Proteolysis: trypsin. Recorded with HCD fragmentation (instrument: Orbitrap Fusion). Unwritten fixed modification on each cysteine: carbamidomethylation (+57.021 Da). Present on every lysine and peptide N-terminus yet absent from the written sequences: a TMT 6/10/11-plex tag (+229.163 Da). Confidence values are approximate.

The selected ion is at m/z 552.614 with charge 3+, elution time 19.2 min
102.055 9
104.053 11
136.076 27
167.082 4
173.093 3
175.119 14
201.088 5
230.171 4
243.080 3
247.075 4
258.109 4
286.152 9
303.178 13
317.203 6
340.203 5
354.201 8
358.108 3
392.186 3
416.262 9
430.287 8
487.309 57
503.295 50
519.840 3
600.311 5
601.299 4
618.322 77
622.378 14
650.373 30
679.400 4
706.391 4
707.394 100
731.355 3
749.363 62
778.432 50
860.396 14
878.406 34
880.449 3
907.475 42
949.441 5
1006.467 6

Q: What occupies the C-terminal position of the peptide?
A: Arginine, i.e. R.

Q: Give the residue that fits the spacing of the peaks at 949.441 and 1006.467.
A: Between the peaks lies a gap of 57.026, matching glycine (G), for which the residue mass is 57.021.

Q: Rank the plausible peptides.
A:
#1 SLGYGAEMDSIQR	near certain, 99%

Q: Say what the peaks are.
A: 102.055: imm E, 104.053: imm M, 136.076: imm Y, 173.093: int. AE-CO, 175.119: y1, 201.088: int. AE, 230.171: intact tag, 247.075: int. MD, 258.109: int. GAE, 286.152: y2-NH3, 303.178: y2, 317.203: b1, 416.262: y3, 430.287: b2, 487.309: b3, 503.295: y4, 600.311: y5-H2O, 601.299: y5-NH3, 618.322: y5, 622.378: a4, 650.373: b4, 679.400: a5, 707.394: b5, 731.355: y6-H2O, 749.363: y6, 778.432: b6, 860.396: y7-H2O, 878.406: y7, 907.475: b7, 949.441: y8, 1006.467: y9

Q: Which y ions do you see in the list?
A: y1, y2, y3, y4, y5, y6, y7, y8 and y9.

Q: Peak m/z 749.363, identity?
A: m/z 749.363: y6, the last 6 residues (MDSIQR), charge 1+.

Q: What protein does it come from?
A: Peptidase M11 gametolysin domain-containing protein (CHLRE_09g396772v5, A0A2K3DEM9), residues 240 to 252.

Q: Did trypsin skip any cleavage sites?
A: Missed sites: 0.